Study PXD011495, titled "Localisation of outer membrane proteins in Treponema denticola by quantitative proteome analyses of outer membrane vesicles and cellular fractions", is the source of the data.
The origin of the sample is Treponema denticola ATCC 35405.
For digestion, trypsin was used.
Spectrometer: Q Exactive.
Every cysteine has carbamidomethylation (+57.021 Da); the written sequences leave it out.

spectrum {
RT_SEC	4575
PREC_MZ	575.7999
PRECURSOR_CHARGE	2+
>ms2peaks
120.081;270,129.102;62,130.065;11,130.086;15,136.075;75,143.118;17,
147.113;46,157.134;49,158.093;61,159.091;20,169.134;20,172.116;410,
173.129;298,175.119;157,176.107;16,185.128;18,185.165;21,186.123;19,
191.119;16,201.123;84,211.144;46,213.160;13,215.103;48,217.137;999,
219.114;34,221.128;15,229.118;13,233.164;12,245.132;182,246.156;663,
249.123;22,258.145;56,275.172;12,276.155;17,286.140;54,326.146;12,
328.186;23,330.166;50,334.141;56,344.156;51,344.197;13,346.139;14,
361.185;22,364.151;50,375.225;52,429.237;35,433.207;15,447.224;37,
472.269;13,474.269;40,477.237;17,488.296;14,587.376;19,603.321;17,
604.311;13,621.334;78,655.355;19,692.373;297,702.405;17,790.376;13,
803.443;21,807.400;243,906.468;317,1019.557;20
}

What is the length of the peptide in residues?
Its length is 10 residues.

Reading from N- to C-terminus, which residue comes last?
R (arginine).

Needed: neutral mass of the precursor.
Neutral mass = 2 × (m/z − 1.00728) = 1149.585 Da.

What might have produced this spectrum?
MIVDAFLDAR 99%

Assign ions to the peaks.
120.081 -> F immonium, 158.093 -> y1-NH3, 175.119 -> y1, 185.165 -> int. IV-CO, 191.119 -> int. AF-CO, 201.123 -> int. LD-CO, 213.160 -> int. IV, 215.103 -> int. VD, 217.137 -> a2, 219.114 -> int. AF, 229.118 -> int. LD, 245.132 -> b2, 246.156 -> y2, 286.140 -> int. VDA, 328.186 -> int. IVD, 334.141 -> int. DAF, 344.156 -> y3-NH3, 344.197 -> b3, 361.185 -> y3, 433.207 -> int. VDAF, 447.224 -> int. DAFL, 474.269 -> y4, 603.321 -> y5-H2O, 604.311 -> y5-NH3, 621.334 -> y5, 692.373 -> y6, 790.376 -> y7-NH3, 807.400 -> y7, 906.468 -> y8, 1019.557 -> y9

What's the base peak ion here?
m/z 217.137 corresponds to a2, i.e. the first 2 residues (MI), charge 1+, minus CO.

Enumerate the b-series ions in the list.
b2 and b3.

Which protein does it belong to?
Ribose 5-phosphate isomerase B (rpiB, Q73QU1), residues 119 to 128.